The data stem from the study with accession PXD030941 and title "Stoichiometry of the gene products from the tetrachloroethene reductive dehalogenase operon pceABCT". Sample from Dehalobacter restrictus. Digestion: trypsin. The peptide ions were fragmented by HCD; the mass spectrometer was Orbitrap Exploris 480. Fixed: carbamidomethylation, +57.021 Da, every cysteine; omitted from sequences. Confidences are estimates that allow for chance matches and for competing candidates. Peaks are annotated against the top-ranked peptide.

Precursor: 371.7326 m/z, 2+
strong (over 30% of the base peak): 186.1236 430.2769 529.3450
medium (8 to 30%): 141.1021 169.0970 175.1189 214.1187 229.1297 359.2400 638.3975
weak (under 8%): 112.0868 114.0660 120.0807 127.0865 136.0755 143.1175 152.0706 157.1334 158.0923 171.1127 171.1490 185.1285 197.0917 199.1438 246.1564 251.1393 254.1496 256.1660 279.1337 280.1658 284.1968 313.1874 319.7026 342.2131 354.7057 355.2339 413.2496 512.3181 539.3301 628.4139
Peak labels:
- y1 +R, 175.1189
- y2 +A, 246.1564
- y3 +I, 359.2400
- y4 +A, 430.2769
- y5 +V, 529.3450
- y6 +V, 628.4139
- b2 +NV, 214.1187
- b3 +V, 313.1874
- y1-17, 158.0923
- y2-17, 229.1297
- y3-17, 342.2131
- y4-17, 413.2496
- y5-17, 512.3181
- b2-17, 197.0917
- a2, 186.1236
- int. VA-28, 143.1175
- int. AI-28, 157.1334
- int. VA, 171.1127
- int. VV-28, 171.1490
- int. AI, 185.1285
- int. VV, 199.1438
- int. AIA, 256.1660
- int. VAI, 284.1968
- int. VAIA, 355.2339
- imm R-17, 112.0868
Match: NVVAIAR (0.60); alternatively NVVALAR (0.35)